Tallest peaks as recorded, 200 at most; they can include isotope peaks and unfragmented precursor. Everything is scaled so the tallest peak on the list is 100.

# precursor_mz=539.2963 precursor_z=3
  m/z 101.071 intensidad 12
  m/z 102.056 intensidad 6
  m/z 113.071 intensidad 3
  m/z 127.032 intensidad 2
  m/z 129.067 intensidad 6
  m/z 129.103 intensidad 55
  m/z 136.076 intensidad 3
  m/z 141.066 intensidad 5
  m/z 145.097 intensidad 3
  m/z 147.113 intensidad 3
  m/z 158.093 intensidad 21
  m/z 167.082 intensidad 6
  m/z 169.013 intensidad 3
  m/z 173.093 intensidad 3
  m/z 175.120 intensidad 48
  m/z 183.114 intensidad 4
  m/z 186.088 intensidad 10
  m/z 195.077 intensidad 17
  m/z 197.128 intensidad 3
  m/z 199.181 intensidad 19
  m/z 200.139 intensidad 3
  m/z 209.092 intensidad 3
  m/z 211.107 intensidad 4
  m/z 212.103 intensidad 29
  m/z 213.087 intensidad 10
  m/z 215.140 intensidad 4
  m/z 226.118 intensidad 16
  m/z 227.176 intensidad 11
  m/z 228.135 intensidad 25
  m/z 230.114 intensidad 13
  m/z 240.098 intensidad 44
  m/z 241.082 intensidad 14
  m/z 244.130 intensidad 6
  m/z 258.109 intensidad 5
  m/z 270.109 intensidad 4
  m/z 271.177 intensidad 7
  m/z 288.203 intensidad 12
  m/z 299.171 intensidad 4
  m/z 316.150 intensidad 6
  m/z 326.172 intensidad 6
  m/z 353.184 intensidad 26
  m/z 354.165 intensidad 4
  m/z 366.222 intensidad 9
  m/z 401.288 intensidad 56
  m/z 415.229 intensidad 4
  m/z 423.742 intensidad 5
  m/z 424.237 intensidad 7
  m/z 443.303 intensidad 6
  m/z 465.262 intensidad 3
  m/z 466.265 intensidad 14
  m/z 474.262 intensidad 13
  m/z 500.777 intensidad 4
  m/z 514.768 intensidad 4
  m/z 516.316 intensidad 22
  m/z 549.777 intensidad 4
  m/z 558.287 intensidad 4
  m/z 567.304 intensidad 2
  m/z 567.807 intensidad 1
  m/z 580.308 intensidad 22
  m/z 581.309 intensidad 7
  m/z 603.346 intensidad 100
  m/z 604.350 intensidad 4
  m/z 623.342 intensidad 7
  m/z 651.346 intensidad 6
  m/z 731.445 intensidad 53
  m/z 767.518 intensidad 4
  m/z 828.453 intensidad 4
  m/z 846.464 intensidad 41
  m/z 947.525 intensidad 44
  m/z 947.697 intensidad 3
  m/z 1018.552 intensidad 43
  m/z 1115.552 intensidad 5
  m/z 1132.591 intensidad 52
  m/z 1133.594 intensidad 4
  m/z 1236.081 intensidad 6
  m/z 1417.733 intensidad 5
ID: QEILNATDKSDIIR (99%)
Modified residues: none
Chemical formula: C68H118N20O25
Monoisotopic mass: 1614.8577 Da
Precursor mass error: +5.8 ppm
Backbone bonds with an ion: 12 of 13
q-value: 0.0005
Protein: PTS EIIA type-2 domain-containing protein (HMPREF9195_00897, A0AA87TFD1)
Location: 131-144
Order taken from the database: Q1-E2
What each peak is: 101.071 (a1); 102.056 (imm(E)); 145.097 (AT-CO internal); 158.093 (y1-NH3); 173.093 (AT internal); 175.120 (y1); 186.088 (NA internal); 199.181 (IL-CO internal); 200.139 (LN-CO internal); 227.176 (IL internal); 228.135 (LN internal); 230.114 (a2); 240.098 (b2-H2O); 241.082 (b2-NH3); 244.130 (DK internal); 258.109 (b2); 271.177 (y2-NH3); 288.203 (y2); 299.171 (LNA internal); 316.150 (SDI internal); 353.184 (b3-H2O); 354.165 (b3-NH3); 366.222 (y6++); 401.288 (y3); 415.229 (y7-NH3++); 423.742 (y7++); 465.262 (y8-H2O++); 466.265 (b4-H2O); 474.262 (y8++); 500.777 (y9-H2O++); 516.316 (y4); 558.287 (y10-NH3++); 580.308 (b5-H2O); 581.309 (b5-H2O isotope); 603.346 (y5); 604.350 (y5 isotope); 623.342 (y11++); 651.346 (b6-H2O); 731.445 (y6); 828.453 (y7-H2O); 846.464 (y7); 947.525 (y8); 1018.552 (y9); 1115.552 (y10-NH3); 1132.591 (y10); 1133.594 (y10 isotope)

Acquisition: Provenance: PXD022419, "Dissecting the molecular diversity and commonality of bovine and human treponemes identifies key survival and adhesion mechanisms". The sample: material: cell pellet. Proteolysis: trypsin. The instrument was Q Exactive.